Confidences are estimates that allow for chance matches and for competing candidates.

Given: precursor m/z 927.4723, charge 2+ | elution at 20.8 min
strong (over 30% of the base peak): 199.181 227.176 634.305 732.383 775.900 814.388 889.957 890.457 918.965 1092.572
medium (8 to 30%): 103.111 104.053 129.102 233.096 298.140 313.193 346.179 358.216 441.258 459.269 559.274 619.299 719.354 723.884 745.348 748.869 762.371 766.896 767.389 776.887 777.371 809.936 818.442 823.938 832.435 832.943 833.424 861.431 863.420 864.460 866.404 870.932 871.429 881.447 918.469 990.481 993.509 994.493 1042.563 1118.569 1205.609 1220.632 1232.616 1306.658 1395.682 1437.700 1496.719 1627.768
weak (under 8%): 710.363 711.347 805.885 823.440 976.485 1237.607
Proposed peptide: ILMTYNKEVQKDSIDG
Probability correct: 99%
Mods: none
Mass error: +3.2 ppm
Intensity explained: 80%
Bond coverage: 14 of 15
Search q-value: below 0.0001
Protein match: Chorismate mutase (aroQ, Q6LZP6)
Residues: 81-96
Species: Methanococcus maripaludis
Matched peaks:
imm M 104.053
a2 199.181
b2 227.176
MT internal 233.096
LMT internal 346.179
b3 358.216
b4-H2O 441.258
b4 459.269
y6 634.305
b6-NH3 719.354
b12++ 732.383
y7-NH3 745.348
y13++ 748.869
y7 762.371
b13-H2O++ 766.896
b13-NH3++ 767.389
b13++ 775.900
y14-NH3++ 805.885
y14++ 814.388
b14-H2O++ 823.440
b14-NH3++ 823.938
b14++ 832.435
b14++ M+1 832.943
y8 861.431
b7 864.460
y15++ 870.932
y15++ M+1 871.429
b15-NH3++ 881.447
b15++ 889.957
b15++ M+1 890.457
precursor-H2O++ 918.469
precursor-NH3++ 918.965
b8-NH3 976.485
y9 990.481
b8 993.509
b9 1092.572
y10 1118.569
b10 1220.632
y11 1232.616
y12 1395.682
y13 1496.719
y14 1627.768

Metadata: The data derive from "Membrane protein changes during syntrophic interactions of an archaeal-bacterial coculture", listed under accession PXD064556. The study covers Nitratidesulfovibrio vulgaris str. Hildenborough and Methanococcus maripaludis S2. Sample details: treatment: monoculture; material: whole cells; medium: CCMA medium, anaerobic, 37 °C; time: stationary phase. The digest was prepared with trypsin. For these measurements the instrument was Orbitrap Exploris 480 and fragmentation was done by HCD.